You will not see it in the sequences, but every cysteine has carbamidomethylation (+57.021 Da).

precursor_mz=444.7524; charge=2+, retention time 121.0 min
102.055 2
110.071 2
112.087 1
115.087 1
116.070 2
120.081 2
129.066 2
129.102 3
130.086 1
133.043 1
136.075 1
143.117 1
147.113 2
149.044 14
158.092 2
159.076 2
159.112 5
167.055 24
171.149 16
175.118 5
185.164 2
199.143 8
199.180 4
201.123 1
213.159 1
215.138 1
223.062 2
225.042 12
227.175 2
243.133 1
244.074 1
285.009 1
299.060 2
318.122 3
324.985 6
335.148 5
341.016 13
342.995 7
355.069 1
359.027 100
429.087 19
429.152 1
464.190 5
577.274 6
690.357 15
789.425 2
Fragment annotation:
102.055 immonium E
112.087 immonium R-NH3
133.043 immonium C(cam)
158.092 y1-NH3
171.149 a2
175.118 y1
199.143 b2
318.122 y2-NH3
335.148 y2
464.190 y3
577.274 y4
690.357 y5
789.425 y6
Proposed peptide: VVLIECR (99%)
Chemical formula: C38H69N11O11S
Monoisotopic mass: 887.4899 Da
Intensity explained: 23%
Bonds covered: 6 of 6
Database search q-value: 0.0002
Source protein: Bm4435 (Bm4435, A0A4E9EYK4)
Position in protein: 291-297
Taxon: Brugia malayi
Measured neutral mass: 887.490 Da
Stretches of unproven order: none

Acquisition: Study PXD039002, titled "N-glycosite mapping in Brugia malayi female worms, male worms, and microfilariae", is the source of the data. The sample was prepared from Brugia malayi. Recorded for this sample: material: whole worms; time: adult male; treatment: PNGase F deglycosylation in 18O water; extract: total tryptic peptides (no enrichment). Protein cleavage by trypsin. MS used: Q Exactive.